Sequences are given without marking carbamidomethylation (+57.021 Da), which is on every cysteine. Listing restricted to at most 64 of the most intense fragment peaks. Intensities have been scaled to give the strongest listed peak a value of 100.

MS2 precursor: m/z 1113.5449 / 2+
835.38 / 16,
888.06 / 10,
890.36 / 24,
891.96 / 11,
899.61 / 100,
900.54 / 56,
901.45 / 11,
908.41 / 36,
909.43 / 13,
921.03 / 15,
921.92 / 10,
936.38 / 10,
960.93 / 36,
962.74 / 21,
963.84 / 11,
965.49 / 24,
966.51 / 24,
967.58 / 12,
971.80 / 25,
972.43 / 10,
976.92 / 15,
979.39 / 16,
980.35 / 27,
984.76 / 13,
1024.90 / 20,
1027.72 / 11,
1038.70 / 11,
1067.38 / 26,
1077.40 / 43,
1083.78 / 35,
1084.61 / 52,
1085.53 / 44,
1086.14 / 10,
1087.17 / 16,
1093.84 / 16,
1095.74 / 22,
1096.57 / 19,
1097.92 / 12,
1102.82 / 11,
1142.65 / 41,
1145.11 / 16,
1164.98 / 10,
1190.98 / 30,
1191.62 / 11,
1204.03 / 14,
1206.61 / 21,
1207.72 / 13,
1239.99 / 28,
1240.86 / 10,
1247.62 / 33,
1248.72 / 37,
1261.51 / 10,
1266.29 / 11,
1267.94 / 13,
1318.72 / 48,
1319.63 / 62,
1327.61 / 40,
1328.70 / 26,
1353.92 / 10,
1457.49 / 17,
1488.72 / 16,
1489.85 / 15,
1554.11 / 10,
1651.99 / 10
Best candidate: SGWDEYGIAYGQPSSNIIIR
Est. probability: 0.90
PTMs: none; Chemical formula: C100H148N26O32; Calculated mass: 2225.0753 Da; Error: -0.0 ppm; Explained intensity: 40%; Protein: Polygalacturonase (KP509_12G061000, A0A8T2TP40); Protein positions: 278-297; Taxon: Ceratopteris richardii
Matched peaks: 899.61 is y8 | 1027.72 is y9 | 1084.61 is y10 | 1247.62 is y11 | 1318.72 is y12 | 1488.72 is y14 | 1651.99 is y15 | 908.41 is b8 | 979.39 is b9 | 1142.65 is b10 | 1327.61 is b12 | 890.36 is b8-H2O | 900.54 is y8 isotope | 909.43 is b8 isotope | 1085.53 is y10 isotope | 1328.70 is b12 isotope | 1489.85 is y14 isotope

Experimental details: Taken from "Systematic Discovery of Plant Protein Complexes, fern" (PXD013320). The sample derives from Ceratopteris richardii. Native protein complexes of fern (Ceratopteris richardii) frond extract were separated by size exclusion chromatography to profile co-fractionating proteins. Runs are consecutive fractions of a single separation, with no treatment comparison. Proteolytic enzyme: trypsin. Spectra were acquired on Orbitrap Fusion. Fragment m/z values are accurate only to about 0.5.